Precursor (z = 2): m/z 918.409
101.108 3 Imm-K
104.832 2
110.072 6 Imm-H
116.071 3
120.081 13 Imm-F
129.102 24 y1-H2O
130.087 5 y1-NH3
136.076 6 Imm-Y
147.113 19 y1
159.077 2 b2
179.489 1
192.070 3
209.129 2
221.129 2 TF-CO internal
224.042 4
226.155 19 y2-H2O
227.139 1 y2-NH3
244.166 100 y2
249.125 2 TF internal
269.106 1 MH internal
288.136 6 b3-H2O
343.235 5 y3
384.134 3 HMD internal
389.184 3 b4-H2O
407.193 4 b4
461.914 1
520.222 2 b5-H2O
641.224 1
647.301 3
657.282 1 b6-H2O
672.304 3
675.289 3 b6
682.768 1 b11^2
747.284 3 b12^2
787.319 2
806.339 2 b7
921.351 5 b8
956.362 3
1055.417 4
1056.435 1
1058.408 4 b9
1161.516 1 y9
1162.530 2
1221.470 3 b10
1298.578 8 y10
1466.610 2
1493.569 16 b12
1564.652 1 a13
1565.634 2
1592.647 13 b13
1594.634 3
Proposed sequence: GTFTMHMDHYE(me)EVPK
Certainty: 75%
Competing matches: GTFTMHMDHYEE(me)VPK (15%)
Protein match: Elongation factor G (fusA, P80868) | Species: Bacillus subtilis

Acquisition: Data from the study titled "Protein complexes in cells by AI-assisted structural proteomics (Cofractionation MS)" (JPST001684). Derived from Bacillus subtilis subsp. subtilis str. 168. Recorded for this sample: strain: 168. Enzyme: trypsin. Analysis was carried out on Q Exactive.